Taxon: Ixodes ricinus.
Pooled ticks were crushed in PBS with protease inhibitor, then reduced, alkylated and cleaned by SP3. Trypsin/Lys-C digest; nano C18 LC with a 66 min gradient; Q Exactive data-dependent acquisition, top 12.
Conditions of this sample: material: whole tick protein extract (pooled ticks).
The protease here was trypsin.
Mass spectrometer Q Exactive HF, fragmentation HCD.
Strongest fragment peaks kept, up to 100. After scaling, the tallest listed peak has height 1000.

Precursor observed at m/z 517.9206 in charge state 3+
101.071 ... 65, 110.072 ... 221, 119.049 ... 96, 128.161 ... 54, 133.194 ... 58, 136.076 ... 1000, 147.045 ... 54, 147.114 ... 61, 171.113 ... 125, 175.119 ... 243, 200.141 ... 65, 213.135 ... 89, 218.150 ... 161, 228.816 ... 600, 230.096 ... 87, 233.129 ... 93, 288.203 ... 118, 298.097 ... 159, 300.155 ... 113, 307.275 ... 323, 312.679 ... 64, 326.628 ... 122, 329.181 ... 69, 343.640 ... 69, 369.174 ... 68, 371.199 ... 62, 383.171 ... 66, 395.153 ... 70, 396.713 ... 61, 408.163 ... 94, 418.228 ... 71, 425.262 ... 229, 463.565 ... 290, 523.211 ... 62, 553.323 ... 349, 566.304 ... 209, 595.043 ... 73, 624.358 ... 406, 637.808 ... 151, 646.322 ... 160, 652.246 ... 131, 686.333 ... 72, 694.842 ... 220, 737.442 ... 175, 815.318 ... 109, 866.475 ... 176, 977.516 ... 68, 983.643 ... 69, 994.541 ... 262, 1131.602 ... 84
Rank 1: YPC[Carbamidomethyl]HQELAQHLR
P(correct): 99%
Alternatives: none
Calculated monoisotopic mass: 1550.7412 Da; Intensity explained: 69%; Bonds covered: 11 of 11; Residues whose order the peaks leave open: none
What each peak is: immonium Q = 101.071, immonium H = 110.072, immonium Y = 136.076, y1 = 175.119, y3^2 = 213.135, a2 = 233.129, y2 = 288.203, int. C[Carbamidomethyl]H = 298.097, y5^2 = 312.679, b5^2 = 343.640, int. PC[Carbamidomethyl]H = 395.153, b6^2 = 408.163, y3 = 425.262, y11^3 = 463.565, int. PC[Carbamidomethyl]HQ = 523.211, y4 = 553.323, y9^2 = 566.304, y5 = 624.358, y10-NH3^2 = 637.808, y10^2 = 646.322, int. PC[Carbamidomethyl]HQE = 652.246, y11-NH3^2 = 686.333, y11^2 = 694.842, y6 = 737.442, b6 = 815.318, y7 = 866.475, y8-NH3 = 977.516, y8 = 994.541, y9 = 1131.602